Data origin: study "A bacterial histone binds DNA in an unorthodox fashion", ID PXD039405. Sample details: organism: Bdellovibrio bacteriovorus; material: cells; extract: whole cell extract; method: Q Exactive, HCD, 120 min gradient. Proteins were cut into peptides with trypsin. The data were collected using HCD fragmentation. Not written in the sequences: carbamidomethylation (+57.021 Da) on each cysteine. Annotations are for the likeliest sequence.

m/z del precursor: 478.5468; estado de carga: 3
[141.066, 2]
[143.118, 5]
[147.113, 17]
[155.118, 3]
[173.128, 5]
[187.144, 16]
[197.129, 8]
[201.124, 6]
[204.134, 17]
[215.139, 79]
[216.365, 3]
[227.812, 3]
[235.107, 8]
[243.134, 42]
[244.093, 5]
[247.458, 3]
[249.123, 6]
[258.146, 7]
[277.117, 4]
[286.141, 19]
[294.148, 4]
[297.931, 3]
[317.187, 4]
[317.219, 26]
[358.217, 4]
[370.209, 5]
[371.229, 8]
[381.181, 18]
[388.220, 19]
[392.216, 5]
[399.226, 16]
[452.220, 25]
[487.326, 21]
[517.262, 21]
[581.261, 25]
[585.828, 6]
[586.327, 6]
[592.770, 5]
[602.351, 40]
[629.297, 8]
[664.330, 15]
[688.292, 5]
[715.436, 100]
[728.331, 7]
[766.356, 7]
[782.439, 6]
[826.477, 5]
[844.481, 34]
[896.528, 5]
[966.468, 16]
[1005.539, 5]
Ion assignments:
y1	147.11
y2	294.15
y3	381.18
y4	452.22
y5	581.26
y6	728.33
b3	244.09
y2-17	277.12
y4-64	388.22
y5-64	517.26
y6-64	664.33
b7-18	688.29
What it could be:
1) AGDFDSLFEASM[+15.9949]K: probable
Theoretical neutral mass: 1432.6180 Da
Matched intensity: 22%
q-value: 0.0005
Protein match: Small ribosomal subunit protein bS1 (rpsA, Q6MP05)
Protein positions: 36-48
Probable second peptide in the scan: LELDGILGK (2+), giving y2 204.13, b2 243.13, y3 317.22, y5 487.33, y6 602.35, y7 715.44, y8 844.48